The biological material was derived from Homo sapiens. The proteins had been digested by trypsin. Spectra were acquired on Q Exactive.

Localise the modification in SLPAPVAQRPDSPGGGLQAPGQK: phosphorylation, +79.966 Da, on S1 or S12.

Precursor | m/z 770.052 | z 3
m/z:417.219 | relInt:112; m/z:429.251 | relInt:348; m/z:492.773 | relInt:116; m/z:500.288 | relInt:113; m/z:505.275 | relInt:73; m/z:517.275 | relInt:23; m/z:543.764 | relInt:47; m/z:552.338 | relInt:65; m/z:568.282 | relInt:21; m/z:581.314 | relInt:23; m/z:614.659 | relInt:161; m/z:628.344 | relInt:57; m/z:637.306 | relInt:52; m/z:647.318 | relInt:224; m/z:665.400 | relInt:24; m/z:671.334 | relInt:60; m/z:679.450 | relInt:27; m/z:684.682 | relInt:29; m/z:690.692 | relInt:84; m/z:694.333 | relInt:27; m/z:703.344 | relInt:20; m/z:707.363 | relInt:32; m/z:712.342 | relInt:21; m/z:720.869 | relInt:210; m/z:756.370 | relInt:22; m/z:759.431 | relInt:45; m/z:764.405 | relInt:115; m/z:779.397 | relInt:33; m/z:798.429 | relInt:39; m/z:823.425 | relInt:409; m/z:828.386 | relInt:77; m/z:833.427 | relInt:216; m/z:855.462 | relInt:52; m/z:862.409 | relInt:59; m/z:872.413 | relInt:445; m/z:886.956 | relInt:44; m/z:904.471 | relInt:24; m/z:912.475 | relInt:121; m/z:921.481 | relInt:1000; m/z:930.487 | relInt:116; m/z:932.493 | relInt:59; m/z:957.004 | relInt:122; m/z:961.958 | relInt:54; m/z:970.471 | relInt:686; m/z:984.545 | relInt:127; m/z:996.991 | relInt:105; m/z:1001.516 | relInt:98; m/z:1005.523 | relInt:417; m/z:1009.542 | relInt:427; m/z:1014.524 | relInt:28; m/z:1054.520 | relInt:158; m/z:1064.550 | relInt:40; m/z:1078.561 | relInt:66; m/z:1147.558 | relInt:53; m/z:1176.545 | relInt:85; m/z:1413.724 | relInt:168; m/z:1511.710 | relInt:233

The signal assigned to y17++ at 872.413, y19++ at 970.471 and y21++ at 1054.520 is compatible with S12 and not with S1. Result: site S12, SLPAPVAQRPDS[Phospho]PGGGLQAPGQK.

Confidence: 0.99
Peak annotations: 921.481 = y19-H3PO4++ | 970.471 = y19++ | 872.413 = y17++ | 1009.542 = y11 | 1005.523 = y21-H3PO4++ | 823.425 = y17-H3PO4++ | 429.251 = y4 | 1054.520 = y21++ | 957.004 = y20-H3PO4++ | 912.475 = y10 | 500.288 = y5 | 996.991 = y20-H2O++ | 1176.545 = y12 | 828.386 = y16-NH3++ | 505.275 = y11++ | 1078.561 = y12-H3PO4 | 628.344 = y6 | 961.958 = y19-NH3++ | 855.462 = y9 | 703.344 = y21+++